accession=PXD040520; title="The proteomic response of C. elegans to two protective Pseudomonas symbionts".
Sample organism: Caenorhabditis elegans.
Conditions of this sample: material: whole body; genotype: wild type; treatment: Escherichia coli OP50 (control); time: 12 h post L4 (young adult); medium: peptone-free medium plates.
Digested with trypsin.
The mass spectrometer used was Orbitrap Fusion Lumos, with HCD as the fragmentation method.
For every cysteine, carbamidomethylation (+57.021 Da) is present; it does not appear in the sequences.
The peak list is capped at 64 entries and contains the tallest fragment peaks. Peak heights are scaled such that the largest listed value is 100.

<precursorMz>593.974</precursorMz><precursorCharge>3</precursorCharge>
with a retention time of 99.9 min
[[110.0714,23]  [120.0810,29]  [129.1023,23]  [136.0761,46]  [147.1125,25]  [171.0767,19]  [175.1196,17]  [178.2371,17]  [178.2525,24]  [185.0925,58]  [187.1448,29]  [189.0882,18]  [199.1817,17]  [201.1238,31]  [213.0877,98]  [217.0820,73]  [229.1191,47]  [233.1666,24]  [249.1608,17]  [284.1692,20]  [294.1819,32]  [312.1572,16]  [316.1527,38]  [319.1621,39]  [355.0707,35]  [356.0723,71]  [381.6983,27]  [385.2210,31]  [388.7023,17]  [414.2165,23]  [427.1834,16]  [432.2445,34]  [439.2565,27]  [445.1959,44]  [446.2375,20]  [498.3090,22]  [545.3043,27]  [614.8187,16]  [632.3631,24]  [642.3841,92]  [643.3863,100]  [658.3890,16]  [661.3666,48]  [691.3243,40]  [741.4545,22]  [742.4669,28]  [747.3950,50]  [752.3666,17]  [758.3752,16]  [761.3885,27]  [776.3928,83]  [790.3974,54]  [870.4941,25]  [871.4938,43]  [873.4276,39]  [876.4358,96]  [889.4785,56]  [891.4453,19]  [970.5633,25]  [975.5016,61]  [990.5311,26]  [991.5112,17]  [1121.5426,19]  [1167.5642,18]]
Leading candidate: YLHYNVTLDYLTHK (confidence 0.99)
Modified residues: none
Elemental formula: C84H122N20O23
Theoretical neutral mass: 1778.8992 Da
Cleavages seen: 10 of 13
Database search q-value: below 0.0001
From protein: Delta(12) fatty acid desaturase fat-2 (fat-2, G5EGA5)
Taxon: Caenorhabditis elegans
Neutral mass: 1778.900 Da
Residues whose order the peaks leave open: Y1-H3, Y4-N5
Labelled peaks: imm(H) 110.0714, y1-H2O 129.1023, imm(Y) 136.0761, y1 147.1125, a2 249.1608, y2 284.1692, y3 385.2210, y6^2 388.7023, b3 414.2165, y4 498.3090, y9^2 545.3043, y5 661.3666, b5 691.3243, y6-H2O 758.3752, y6 776.3928, b6 790.3974, b7-H2O 873.4276, y7 889.4785, b7 891.4453, y8 990.5311